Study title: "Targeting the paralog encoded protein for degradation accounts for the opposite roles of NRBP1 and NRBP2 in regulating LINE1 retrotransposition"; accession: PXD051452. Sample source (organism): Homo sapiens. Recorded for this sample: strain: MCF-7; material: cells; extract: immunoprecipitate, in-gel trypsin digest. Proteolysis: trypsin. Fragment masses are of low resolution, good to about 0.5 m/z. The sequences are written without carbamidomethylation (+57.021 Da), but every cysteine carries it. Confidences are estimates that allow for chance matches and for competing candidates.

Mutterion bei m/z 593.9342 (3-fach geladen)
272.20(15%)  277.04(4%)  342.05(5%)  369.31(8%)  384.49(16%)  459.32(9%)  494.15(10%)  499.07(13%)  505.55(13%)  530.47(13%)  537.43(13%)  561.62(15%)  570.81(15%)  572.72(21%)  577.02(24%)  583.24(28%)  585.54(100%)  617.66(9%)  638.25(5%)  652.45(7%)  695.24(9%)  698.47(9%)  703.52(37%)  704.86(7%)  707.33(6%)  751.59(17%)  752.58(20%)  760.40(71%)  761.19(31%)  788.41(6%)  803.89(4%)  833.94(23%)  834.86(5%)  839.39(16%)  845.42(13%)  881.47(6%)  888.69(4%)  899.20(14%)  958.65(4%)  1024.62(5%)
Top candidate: IM(+15.99)IM(+31.99)TDQDQDGSHIK
Reliability: 70%
Peak labels: 499.07: b8^2+ | 537.43: b4 | 638.25: b5 | 703.52: y12^2+ | 760.40: y13^2+ | 833.94: y14^2+ | 881.47: b7 | 899.20: y8